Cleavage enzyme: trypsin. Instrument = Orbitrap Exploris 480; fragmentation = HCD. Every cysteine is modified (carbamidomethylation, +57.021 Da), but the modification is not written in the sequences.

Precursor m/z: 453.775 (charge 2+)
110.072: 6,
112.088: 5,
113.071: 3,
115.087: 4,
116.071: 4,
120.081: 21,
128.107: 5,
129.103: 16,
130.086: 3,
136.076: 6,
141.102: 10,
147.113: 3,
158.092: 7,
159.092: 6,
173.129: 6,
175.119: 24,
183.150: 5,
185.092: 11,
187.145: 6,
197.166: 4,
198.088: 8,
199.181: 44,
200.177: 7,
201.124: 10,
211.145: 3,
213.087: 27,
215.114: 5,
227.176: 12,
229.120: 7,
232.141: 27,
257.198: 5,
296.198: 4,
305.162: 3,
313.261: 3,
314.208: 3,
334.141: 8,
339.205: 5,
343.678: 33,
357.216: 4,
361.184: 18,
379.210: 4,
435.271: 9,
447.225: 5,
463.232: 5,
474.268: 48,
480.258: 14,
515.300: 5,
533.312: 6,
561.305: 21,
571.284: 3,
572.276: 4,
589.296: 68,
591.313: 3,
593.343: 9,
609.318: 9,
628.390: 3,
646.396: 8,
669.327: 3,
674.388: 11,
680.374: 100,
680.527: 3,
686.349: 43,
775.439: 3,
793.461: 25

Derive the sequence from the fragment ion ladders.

The precursor at m/z 453.775, charge 2+, has a neutral mass of 905.535 Da.

The y ladder begins at 19.018 (water plus a proton) and is read from the C-terminus:
y1 175.119: +156.101 = R
y3 379.210: +204.091 = a gap, perhaps F + G
y4 480.258: +101.048 = T
y5 593.343: +113.085 = L/I
y6 680.374: +87.031 = S
y7 793.461: +113.087 = L/I
Intact peptide (MH+) less the final y ion: 113.08 = L/I

b ladder, starting at 1.007 for a proton, read from the N-terminus:
b2 227.176: +226.169 = possibly L/I + L/I
b3 314.208: +87.032 = S

Sequence with mass gaps: LLSLT(204.091 Da)R. Leu and Ile weigh the same, so both are written L.

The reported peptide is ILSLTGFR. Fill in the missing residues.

204.091 Da is GF, whose residues add up to 204.090.
Total: 905.533 Da calculated, 905.535 Da from the precursor.

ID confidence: 99%
Marked peaks: 680.374 y6, 199.181 a2, 793.461 y7, 175.119 y1, 120.081 imm. F, 480.258 y4, 227.176 b2, 593.343 y5, 158.092 y1-NH3, 463.232 y4-NH3, 112.088 imm. R-NH3, 379.210 y3, 296.198 b3-H2O, 314.208 b3, 305.162 y2-NH3